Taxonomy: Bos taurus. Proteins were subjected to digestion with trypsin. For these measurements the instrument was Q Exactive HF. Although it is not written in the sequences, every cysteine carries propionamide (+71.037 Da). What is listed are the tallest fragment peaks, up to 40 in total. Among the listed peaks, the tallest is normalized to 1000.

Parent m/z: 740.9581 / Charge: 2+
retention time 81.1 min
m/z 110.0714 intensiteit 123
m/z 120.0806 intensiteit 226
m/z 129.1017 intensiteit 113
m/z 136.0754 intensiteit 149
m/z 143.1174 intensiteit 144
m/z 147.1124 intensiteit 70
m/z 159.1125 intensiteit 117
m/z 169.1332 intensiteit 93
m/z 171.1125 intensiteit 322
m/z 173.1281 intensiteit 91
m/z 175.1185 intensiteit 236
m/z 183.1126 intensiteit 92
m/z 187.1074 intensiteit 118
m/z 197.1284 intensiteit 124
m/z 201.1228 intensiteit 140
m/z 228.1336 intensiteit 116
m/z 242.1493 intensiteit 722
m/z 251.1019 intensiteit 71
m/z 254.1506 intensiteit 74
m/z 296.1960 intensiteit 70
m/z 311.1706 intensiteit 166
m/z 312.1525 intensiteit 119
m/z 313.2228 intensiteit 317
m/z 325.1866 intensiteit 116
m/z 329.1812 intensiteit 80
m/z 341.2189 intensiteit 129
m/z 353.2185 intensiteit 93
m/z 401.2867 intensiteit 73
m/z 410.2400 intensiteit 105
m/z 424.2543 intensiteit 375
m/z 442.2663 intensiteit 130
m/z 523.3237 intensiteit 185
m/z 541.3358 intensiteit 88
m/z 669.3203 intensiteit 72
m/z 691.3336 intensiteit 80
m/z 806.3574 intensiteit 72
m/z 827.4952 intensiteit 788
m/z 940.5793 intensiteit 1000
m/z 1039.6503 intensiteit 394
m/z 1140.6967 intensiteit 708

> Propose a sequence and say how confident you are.
LGAVTVISPLELIR
How sure: confident, 99%

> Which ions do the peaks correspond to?
y8 940.5793
y7 827.4952
b3 242.1493
y10 1140.6967
y9 1039.6503
b5-18 424.2543
b2 171.1125
a4 313.2228
y1 175.1185
b6-18 523.3237
a2 143.1174
internal VT 201.1228
b5 442.2663
b4 341.2189
internal GAV 228.1336
internal VT-18 183.1126
internal VT-28 173.1281
b6 541.3358
internal GAVT 329.1812
y3 401.2867

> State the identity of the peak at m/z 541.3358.
m/z 541.3358 = b6; the first 6 residues (LGAVTV), charge 1+.

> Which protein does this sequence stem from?
Mitochondrial glutathione transporter SLC25A40 (SLC25A40, Q0VCH6), residues 153 to 166; number of other genes with the same peptide: 1.